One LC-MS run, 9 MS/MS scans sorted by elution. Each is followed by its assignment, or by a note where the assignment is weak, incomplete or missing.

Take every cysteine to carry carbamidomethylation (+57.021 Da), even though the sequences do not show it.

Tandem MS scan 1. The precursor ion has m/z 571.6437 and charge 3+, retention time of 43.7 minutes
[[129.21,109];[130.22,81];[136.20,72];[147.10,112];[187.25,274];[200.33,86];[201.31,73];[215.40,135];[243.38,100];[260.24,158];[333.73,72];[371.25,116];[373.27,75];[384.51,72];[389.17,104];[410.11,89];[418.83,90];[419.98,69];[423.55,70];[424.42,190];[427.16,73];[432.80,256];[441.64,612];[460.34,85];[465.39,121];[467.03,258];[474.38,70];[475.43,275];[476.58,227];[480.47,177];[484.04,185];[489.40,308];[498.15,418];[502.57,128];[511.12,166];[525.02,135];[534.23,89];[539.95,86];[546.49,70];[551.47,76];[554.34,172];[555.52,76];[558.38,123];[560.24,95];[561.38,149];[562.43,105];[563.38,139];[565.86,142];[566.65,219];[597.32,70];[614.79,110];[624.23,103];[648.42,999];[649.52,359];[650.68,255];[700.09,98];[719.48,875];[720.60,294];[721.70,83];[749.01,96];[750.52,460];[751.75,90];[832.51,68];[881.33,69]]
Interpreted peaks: 147.10 [y1], 260.24 [y2], 373.27 [y3], 187.25 [y3(2+)], 474.38 [y4], 561.38 [y5], 648.42 [y6], 719.48 [y7], 832.51 [y8], 551.47 [b4], 333.73 [b5(2+)], 384.51 [b6(2+)], 881.33 [b7], 441.64 [b7(2+)], 498.15 [b8(2+)], 129.21 [y1-18], 534.23 [y14(3+) or b4-17], 565.86 [p-18(3+)], 649.52 [y6 13C], 720.60 [y7 13C]
Candidate peptides: {"IK[+43.0058]HEDTNLASSTIIK": "likely"}

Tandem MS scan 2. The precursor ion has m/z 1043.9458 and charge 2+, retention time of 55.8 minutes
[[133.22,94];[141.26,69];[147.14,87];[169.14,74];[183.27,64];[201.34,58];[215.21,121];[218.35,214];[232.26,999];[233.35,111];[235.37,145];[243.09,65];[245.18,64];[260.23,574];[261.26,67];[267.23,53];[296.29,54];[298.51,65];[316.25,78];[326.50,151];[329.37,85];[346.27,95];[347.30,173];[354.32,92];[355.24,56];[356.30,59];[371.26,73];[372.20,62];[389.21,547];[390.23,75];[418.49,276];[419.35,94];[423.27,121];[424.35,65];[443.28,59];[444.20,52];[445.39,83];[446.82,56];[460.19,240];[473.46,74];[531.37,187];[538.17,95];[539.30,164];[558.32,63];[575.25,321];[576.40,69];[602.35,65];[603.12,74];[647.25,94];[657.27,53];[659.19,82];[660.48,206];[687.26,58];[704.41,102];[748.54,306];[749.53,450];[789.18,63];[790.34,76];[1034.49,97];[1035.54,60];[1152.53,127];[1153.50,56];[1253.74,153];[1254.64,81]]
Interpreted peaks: 147.14 [y1], 218.35 [y2], 347.30 [y3], 418.49 [y4], 531.37 [y5], 660.48 [y6], 1152.53 [y10], 1253.74 [y11], 260.23 [b2], 389.21 [b3], 460.19 [b4], 575.25 [b5], 704.41 [b6], 201.34 [y2-17], 329.37 [y3-18], 371.26 [b3-18], 443.28 [b4-17], 558.32 [b5-17], 133.22 [a1], 232.26 [a2], 1034.49 [p-18(2+)], 390.23 [b3 13C], 419.35 [y4 13C], 576.40 [b5 13C], 1153.50 [y10 13C], 1254.64 [y11 13C]
Candidate peptides: {"CVEADEETFESEELAEAK selected as M+1": "confident"}

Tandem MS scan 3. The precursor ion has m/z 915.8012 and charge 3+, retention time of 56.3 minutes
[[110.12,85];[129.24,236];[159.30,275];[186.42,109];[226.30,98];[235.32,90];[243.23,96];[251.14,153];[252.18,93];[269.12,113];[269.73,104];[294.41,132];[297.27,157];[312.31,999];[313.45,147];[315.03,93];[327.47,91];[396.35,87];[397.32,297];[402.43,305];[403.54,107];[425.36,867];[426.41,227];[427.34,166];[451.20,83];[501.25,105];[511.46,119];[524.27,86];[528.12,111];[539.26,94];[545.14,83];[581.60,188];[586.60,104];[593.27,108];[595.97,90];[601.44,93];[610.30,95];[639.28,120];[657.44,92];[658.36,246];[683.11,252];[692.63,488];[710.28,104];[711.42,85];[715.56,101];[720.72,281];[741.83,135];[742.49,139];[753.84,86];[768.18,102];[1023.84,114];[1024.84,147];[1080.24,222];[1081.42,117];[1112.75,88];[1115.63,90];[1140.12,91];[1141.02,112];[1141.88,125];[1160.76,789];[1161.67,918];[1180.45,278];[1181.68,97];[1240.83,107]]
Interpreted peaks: 581.60 [y5], 710.28 [y6], 1160.76 [y21(2+)], 312.31 [b3], 425.36 [b4], 753.84 [b14(2+)], 601.44 [b17(3+)], 129.24 [y1-18], 110.12 [immonium H], 426.41 [b4 13C]
Candidate peptides: {"SSHLPTEVTEKPQAVPVSFEFSEAK selected as M+1": "possible"}

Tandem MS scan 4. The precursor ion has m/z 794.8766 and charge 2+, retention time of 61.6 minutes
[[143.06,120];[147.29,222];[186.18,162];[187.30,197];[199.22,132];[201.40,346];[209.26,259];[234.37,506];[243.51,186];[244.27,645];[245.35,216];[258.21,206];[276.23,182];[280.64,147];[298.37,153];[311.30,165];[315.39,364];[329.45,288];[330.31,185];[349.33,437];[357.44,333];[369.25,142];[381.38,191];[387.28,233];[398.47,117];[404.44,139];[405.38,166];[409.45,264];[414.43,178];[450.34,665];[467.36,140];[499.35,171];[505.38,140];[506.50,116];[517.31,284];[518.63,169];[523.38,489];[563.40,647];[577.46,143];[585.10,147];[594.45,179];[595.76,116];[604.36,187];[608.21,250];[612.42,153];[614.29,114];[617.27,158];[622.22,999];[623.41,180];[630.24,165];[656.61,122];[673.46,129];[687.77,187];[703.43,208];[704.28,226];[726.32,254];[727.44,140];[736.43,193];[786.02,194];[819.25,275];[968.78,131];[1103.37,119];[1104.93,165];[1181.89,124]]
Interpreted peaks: 147.29 [y1], 276.23 [y2], 405.38 [y3], 518.63 [y4], 704.28 [y5], 673.46 [y11(2+)], 187.30 [b2], 244.27 [b3], 357.44 [b4], 614.29 [b6], 258.21 [y2-18], 387.28 [y3-18], 467.36 [b5-18], 329.45 [a4], 786.02 [p-18(2+)]
Candidate peptides: {"GEGLQEGVDWLQ[+0.9840]EK": "likely"}

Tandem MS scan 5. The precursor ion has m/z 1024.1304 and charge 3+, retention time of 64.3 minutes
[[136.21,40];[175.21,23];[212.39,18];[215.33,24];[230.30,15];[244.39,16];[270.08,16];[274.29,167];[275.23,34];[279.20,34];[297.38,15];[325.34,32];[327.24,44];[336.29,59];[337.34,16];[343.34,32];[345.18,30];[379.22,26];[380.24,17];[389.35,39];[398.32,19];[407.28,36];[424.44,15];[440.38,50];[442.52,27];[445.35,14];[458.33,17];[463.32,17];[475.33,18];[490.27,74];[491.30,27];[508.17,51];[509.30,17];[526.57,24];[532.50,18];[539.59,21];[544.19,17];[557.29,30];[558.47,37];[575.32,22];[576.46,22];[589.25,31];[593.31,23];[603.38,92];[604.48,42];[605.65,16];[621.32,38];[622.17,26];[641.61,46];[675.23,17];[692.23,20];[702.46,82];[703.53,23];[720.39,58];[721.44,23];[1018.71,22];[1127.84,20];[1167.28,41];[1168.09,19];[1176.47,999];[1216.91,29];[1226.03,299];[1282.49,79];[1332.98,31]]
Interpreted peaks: 175.21 [y1], 274.29 [y2], 389.35 [y3], 1127.84 [y19(2+)], 1176.47 [y20(2+)], 1226.03 [y21(2+)], 279.20 [b2], 336.29 [b3], 407.28 [b4], 508.17 [b5], 621.32 [b6], 720.39 [b7], 490.27 [b5-18], 603.38 [b6-18], 702.46 [b7-18], 491.30 [b5-18 13C], 509.30 [b5 13C], 604.48 [b6-18 13C], 703.53 [b7-18 13C], 721.44 [b7 13C]
Candidate peptides: {"YDGATIVPGDQGADYQHFIQ[+0.9840]QCTDDVR": "possible", "YDGATIVPGDQGADYQHFIQQ[+0.9840]CTDDVR": "unlikely", "YDGATIVPGDQGADYQ[+0.9840]HFIQQCTDDVR": "unlikely"}

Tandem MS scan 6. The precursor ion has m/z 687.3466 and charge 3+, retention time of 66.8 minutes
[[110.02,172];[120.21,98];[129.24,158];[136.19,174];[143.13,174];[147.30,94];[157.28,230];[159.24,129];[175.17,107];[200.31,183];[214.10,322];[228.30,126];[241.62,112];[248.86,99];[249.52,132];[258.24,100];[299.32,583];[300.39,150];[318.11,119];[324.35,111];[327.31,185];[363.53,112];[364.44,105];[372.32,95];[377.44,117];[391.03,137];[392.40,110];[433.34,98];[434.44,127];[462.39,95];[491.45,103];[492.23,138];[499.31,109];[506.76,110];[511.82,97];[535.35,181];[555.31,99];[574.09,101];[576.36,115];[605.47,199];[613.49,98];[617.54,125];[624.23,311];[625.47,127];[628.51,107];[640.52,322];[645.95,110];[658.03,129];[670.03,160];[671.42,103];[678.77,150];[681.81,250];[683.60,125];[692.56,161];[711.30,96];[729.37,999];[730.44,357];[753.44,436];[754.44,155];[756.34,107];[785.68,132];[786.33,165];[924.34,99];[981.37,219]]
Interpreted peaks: 175.17 [y1], 756.34 [y5], 624.23 [y9(2+)], 729.37 [y11(2+)], 786.33 [y12(2+)], 981.37 [y16(2+)], 214.10 [b3], 327.31 [b4], 617.54 [b11(2+)], 129.24 [a2], 299.32 [a4], 157.28 [b2 or y1-18], 924.34 [y7 or y14(2+)], 110.02 [immonium H], 136.19 [immonium Y], 159.24 [immonium W]
Candidate peptides: {"VGGIYLPLHWPAQ[+0.9840]ECYR": "possible", "VGGIYLPLHWPAQECYR[+0.9840]": "unlikely"}

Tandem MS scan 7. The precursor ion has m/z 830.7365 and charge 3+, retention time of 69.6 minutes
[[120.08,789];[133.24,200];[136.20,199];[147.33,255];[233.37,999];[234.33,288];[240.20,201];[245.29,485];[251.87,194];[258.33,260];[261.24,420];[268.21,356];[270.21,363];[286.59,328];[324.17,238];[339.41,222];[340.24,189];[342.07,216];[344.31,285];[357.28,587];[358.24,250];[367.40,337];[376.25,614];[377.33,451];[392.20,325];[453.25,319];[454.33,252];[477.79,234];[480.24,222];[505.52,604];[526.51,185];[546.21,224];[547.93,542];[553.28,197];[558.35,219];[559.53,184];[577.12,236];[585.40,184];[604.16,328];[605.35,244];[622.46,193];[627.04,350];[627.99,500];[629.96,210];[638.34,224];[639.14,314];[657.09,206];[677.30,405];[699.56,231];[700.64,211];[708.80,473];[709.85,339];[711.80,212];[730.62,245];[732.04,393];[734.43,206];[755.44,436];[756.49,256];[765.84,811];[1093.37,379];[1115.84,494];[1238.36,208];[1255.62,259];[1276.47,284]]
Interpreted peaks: 147.33 [y1], 755.44 [y6], 708.80 [y12(2+)], 765.84 [y13(2+)], 261.24 [b2], 376.25 [b3], 604.16 [b5], 233.37 [a2], 120.08 [immonium F], 136.20 [immonium Y], 756.49 [y6 13C]
Candidate peptides: {"LFDEVQEVIYCPAAVHNDLEK selected as M+1": "unlikely", "LFDEVQ[+0.9840]EVIYCPAAVHNDLEK": "unlikely", "LFDEVQEVIYCPAAVHN[+0.9840]DLEK": "unlikely"}

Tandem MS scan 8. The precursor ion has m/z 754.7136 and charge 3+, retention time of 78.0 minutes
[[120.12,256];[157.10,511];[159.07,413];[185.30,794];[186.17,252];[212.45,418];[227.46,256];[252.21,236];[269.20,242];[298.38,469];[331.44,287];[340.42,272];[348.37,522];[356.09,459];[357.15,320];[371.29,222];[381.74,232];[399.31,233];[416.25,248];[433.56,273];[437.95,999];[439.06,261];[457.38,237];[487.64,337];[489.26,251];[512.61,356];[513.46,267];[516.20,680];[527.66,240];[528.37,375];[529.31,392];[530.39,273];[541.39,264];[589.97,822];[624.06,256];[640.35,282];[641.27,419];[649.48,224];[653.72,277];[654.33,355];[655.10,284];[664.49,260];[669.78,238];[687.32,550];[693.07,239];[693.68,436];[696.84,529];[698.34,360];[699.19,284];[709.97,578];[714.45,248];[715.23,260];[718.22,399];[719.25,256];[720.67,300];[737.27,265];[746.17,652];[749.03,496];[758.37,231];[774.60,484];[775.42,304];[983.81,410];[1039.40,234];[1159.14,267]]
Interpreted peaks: 512.61 [y4], 641.27 [y5], 516.20 [y9(2+)], 589.97 [y10(2+)], 654.33 [y11(2+)], 693.68 [y17(3+)], 185.30 [b2], 298.38 [b3], 399.31 [b4], 528.37 [b5], 714.45 [b6], 157.10 [a2 or y1-18], 749.03 [p-18(3+)], 120.12 [immonium F], 159.07 [immonium W]
Candidate peptides: {"LALTEWLQEFGVPHQ[+0.9840]YSSR": "probable"}

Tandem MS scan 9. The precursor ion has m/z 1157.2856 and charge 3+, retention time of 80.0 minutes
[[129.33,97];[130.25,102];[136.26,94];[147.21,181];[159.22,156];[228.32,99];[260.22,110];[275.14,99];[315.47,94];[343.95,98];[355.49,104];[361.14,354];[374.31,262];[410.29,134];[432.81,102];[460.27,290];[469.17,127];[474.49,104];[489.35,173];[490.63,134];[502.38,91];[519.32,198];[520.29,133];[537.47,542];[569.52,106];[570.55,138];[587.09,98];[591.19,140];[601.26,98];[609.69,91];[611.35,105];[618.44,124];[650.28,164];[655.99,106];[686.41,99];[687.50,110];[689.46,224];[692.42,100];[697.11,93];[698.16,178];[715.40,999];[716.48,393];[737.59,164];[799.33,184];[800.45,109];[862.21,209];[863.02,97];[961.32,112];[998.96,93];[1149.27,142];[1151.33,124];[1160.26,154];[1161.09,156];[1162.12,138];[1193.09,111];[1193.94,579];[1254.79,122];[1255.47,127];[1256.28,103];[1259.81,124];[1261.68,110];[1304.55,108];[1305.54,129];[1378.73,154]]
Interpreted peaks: 147.21 [y1], 361.14 [y3], 489.35 [y5], 618.44 [y6], 715.40 [y7], 1259.81 [y12], 687.50 [b6], 655.99 [b13(2+)], 998.96 [b20(2+)], 1255.47 [b25(2+)], 1304.55 [b26(2+)], 601.26 [y6-17], 1151.33 [p-18(3+)], 716.48 [y7 13C]
Candidate peptides: {"IKQDSN[+0.9840]LIGPEGGVLSSTVVSQVQAVFPEGALTK": "possible", "IKQ[+0.9840]DSNLIGPEGGVLSSTVVSQVQAVFPEGALTK": "unlikely", "IKQDSNLIGPEGGVLSSTVVSQ[+0.9840]VQAVFPEGALTK": "unlikely", "IKQDSNLIGPEGGVLSSTVVSQVQAVFPEGALTK selected as M+1": "unlikely"}

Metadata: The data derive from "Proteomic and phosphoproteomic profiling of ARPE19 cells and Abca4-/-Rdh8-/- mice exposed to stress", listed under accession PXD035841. The study's record names Homo sapiens and Mus musculus. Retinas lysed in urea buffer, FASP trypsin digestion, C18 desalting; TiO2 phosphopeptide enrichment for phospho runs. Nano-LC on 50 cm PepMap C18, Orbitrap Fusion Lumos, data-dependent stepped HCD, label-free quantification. Sample conditions: genotype: Abca4-/-Rdh8-/- double knockout; material: retina. The protease here was trypsin. Fragment spectra were generated by HCD and measured on Orbitrap Fusion Lumos. Low-resolution MS/MS; allow 0.5 m/z on fragment masses.